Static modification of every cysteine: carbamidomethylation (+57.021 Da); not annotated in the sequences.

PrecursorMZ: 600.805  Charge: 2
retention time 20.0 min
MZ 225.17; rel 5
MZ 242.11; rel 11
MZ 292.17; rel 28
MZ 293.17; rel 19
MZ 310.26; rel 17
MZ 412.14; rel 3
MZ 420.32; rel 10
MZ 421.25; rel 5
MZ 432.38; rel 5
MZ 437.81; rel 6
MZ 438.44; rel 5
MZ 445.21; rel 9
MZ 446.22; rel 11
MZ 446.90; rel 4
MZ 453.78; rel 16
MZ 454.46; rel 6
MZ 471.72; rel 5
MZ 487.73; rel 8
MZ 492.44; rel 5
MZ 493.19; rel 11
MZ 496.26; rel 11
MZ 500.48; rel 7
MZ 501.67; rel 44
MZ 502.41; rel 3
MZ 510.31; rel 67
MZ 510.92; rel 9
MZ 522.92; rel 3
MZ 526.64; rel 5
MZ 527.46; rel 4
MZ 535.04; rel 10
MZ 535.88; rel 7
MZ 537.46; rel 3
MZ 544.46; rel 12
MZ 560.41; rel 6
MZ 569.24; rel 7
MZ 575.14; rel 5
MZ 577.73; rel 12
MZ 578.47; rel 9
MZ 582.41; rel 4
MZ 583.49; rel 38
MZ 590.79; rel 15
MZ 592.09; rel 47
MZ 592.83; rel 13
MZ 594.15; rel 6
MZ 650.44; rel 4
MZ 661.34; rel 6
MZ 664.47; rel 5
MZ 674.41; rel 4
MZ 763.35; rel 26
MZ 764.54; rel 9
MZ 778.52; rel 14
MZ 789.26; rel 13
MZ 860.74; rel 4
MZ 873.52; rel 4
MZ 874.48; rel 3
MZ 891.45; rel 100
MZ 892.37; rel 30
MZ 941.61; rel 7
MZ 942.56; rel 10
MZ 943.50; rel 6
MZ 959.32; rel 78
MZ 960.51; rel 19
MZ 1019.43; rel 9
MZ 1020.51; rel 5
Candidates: {"IQGIDHVQQY": "99%"}
Modified residues: none | Molecular formula: C53H81N15O17 | Monoisotopic mass: 1199.5935 Da | Bond coverage: 7 of 9 | Stretches of unproven order: G3-I4, H6-V7
What each peak is: 225.17 -> b2-NH3, 242.11 -> b2, 292.17 -> y2-H2O, 310.26 -> y2, 412.14 -> b4, 446.22 -> b8++, 510.31 -> b9++, 544.46 -> y9++, 592.09 -> precursor-H2O++, 674.41 -> y5, 763.35 -> b7, 764.54 -> b7 13C, 789.26 -> y6, 873.52 -> b8-H2O, 891.45 -> b8, 892.37 -> b8 13C, 959.32 -> y8, 960.51 -> y8 13C, 1019.43 -> b9, 1020.51 -> b9 13C

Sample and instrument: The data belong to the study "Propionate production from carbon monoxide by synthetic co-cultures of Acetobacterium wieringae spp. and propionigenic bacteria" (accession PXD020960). Species listed for the study: Acetobacterium wieringae and Anaerotignum neopropionicum DSM 3847. Recorded for this sample: strain: Acetobacterium wieringae strain JM + Anaerotignum neopropionicum DSM 3847; material: cell pellet; treatment: carbon monoxide with 20 mM acetate; medium: basal medium with 1 mM formate, 0.1 g/L yeast extract, 20 mM acetate, CO/N2/CO2 (50:30:20) headspace; time: day 4; extract: SDS lysate, in-gel trypsin digest; fraction: gel slice 1. Protease for the digest: trypsin. Acquired on LTQ Orbitrap with CID. MS2 resolution: low (0.5 m/z tolerance).